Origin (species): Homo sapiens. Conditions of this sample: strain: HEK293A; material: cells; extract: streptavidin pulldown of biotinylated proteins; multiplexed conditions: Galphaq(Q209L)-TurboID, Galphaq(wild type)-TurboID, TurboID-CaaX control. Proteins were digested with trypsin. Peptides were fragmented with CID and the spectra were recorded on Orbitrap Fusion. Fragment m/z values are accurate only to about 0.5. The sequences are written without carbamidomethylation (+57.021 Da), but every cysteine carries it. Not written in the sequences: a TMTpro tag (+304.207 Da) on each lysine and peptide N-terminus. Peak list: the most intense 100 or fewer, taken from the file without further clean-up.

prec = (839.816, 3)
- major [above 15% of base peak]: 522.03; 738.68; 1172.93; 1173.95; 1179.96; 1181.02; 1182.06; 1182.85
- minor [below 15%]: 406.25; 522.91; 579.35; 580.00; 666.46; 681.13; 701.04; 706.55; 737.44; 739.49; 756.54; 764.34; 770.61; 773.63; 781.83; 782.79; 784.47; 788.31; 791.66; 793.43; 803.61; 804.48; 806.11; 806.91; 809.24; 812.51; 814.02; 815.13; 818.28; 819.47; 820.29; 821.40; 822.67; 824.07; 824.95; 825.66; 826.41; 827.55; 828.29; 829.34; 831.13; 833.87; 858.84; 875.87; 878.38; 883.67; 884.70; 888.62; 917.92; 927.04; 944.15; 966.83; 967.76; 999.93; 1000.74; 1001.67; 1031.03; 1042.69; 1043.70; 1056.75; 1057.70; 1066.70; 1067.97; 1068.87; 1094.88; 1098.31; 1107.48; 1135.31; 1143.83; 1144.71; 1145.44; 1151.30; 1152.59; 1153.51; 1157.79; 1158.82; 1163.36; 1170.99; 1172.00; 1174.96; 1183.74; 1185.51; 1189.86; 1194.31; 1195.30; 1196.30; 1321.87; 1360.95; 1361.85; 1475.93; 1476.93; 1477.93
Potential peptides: {"TIFFKDDGNYKTR": "near certain"}
Monoisotopic mass: 2516.4209 Da; Bond coverage: 7 of 12; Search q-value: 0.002; From protein: Green fluorescent protein (GFP, P42212); Position in protein: 97-109; Order not shown by the fragments: F4-D6, G8-N9, Y10-T12
Fragment annotation:
  406.25 b1
  522.03 y6²⁺
  579.35 y7²⁺
  666.46 b3
  681.13 b6²⁺
  738.68 b7²⁺
  824.07 b9²⁺
  999.93 y11²⁺
  1042.69 y6
  1043.70 y6 isotope
  1056.75 y12²⁺
  1157.79 y7
  1158.82 y7 isotope
  1172.00 b12²⁺
  1360.95 b6
  1361.85 b6 isotope
  1475.93 b7
  1476.93 b7 isotope